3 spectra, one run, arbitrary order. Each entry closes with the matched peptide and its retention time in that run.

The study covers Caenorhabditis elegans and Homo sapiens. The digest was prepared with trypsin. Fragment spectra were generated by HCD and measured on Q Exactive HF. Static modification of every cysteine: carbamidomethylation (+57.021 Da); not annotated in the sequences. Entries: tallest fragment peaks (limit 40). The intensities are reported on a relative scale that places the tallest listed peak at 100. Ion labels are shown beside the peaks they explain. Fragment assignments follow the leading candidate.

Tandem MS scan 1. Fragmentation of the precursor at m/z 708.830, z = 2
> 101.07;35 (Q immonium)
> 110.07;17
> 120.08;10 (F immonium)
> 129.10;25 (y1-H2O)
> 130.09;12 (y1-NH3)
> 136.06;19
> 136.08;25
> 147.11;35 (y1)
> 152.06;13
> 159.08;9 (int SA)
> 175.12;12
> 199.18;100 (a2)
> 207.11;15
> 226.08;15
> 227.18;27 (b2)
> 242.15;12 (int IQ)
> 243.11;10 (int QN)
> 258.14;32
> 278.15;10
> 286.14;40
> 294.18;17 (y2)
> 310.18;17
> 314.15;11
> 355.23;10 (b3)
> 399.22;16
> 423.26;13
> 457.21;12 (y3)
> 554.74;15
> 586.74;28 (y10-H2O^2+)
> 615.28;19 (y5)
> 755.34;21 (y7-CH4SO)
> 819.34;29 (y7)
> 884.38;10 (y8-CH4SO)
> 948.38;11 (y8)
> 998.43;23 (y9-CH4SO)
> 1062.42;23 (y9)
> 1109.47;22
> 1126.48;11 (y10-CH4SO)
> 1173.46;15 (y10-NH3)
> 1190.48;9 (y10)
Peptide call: IIQNEGM(ox)SAM(diox)FK (90%)
tR = 51.0 min

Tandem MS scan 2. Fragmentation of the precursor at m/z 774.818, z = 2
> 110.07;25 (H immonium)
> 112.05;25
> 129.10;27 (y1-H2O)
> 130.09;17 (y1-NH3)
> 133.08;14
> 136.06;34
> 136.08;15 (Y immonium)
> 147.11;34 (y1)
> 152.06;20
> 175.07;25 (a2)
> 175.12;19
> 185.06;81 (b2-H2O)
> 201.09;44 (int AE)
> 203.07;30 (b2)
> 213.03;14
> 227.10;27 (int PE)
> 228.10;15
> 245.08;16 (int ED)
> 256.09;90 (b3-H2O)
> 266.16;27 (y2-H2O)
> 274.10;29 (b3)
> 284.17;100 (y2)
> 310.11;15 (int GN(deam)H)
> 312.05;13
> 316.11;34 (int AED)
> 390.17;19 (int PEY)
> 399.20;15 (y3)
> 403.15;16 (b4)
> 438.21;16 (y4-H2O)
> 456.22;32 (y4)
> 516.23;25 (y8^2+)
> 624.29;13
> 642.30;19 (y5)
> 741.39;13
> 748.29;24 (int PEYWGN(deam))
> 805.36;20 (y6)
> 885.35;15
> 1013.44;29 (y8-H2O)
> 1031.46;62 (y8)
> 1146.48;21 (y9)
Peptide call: DSAEDPEYWGN(deam)HK (99%)
tR = 53.9 min

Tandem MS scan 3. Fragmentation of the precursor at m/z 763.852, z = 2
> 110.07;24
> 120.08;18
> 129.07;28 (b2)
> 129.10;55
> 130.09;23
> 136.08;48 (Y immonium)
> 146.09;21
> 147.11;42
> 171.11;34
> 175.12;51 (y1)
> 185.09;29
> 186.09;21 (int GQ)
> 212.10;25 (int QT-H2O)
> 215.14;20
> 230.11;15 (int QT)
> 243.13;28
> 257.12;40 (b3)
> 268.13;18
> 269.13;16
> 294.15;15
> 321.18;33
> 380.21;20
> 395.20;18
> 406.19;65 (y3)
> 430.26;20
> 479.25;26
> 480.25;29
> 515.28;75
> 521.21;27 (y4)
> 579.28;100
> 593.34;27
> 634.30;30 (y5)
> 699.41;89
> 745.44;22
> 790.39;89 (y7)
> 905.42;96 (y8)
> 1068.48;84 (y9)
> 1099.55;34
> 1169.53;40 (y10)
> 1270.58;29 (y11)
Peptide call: AGQTTYN(deam)GVIDCAR (99%)
tR = 59.0 min